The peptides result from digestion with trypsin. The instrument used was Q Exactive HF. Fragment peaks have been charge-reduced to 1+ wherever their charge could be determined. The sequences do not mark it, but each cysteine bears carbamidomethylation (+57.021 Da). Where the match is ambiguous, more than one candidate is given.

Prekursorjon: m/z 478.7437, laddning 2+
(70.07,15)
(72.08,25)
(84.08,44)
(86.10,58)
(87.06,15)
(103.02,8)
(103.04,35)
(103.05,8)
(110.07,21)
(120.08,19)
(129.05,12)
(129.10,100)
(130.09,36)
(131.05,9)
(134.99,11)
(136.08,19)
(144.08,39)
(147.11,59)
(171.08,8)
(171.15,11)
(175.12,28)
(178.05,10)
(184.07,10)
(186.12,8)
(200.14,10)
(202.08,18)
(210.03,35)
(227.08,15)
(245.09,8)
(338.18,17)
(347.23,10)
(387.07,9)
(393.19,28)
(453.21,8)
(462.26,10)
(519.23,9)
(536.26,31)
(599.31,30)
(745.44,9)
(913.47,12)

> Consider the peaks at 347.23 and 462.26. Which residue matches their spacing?
Gap: 115.03 | Match: aspartate (D) | Residue mass: 115.03

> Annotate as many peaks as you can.
147.11 (y1 +K) | 347.23 (y3 +SI) | 462.26 (y4 +D) | 599.31 (y5 +H) | 131.05 (b1 +(+43.01)-S) | 245.09 (b2 +N) | 129.10 (y1-18) | 130.09 (y1-17) | 227.08 (b2-18) | 103.05 (a1) | 453.21 (int(IHDS)) | 84.08 (imm(K-17)) | 86.10 (imm(L/I)) | 87.06 (imm(N)) | 110.07 (imm(H))

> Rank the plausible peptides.
(+43.01)-SNIHDSIK
Certainty: very likely

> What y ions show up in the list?
y1, y3, y4 and y5.

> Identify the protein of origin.
Nuclear segregation protein BFR1 (BFR1, P38934, Saccharomyces cerevisiae), residues 76 to 83.